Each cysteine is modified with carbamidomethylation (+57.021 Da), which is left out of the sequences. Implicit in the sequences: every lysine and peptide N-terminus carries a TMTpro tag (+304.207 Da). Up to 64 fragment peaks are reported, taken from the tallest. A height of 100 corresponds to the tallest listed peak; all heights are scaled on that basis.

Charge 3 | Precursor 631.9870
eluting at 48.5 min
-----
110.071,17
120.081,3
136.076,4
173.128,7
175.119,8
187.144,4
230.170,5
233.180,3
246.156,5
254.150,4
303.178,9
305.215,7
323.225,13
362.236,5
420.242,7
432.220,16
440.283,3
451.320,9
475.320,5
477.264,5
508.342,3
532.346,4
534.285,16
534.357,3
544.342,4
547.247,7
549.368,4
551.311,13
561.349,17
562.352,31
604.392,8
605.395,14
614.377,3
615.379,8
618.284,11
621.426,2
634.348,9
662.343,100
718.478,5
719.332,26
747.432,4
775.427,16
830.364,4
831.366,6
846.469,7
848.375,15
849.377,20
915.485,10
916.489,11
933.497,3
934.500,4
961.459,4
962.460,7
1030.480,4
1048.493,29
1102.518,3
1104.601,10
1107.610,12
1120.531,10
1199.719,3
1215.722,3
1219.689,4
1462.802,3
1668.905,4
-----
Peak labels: 175.119: y1 +R, 303.178: y2 +Q, 432.220: y3 +E, 547.247: y4 +D, 618.284: y5 +A, 719.332: y6 +T, 848.375: y7 +E, 961.459: y8 +I, 1048.493: y9 +S, 420.242: b1 +D, 477.264: b2 +G, 534.285: b3 +G, 662.343: b4 +Q, 775.427: b5 +L, 846.469: b6 +A, 933.497: b7 +S, 830.364: y7-H2O, 1030.480: y9-H2O, 915.485: b7-H2O, 634.348: a4, 747.432: a5, 305.215: intact tag, 916.489: b7-H2O+i
Rank 1: DGGQLASIETADEQR
Confidence: 99%
Modified residues: only the fixed ones
Elemental formula: C71[13C]7H129N21[15N]2O31
Precursor mass error: -0.5 ppm
Matched intensity: 53%
Bond coverage: 14 of 14
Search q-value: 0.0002
Measured neutral mass: 1892.939 Da
Residues whose order the peaks leave open: none

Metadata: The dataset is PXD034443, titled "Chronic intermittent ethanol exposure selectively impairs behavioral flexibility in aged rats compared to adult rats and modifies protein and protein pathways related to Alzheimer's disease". The sample was obtained from Rattus norvegicus. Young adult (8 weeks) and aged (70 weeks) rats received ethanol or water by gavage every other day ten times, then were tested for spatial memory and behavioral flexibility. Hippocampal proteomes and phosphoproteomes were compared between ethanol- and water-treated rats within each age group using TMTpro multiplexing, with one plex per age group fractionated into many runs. Sample details: material: hippocampus; time: aged (70 weeks old at start); tmt mix: ethanol gavage and water gavage rats; fraction: 6. Protease used: trypsin. Instrument = Q Exactive HF.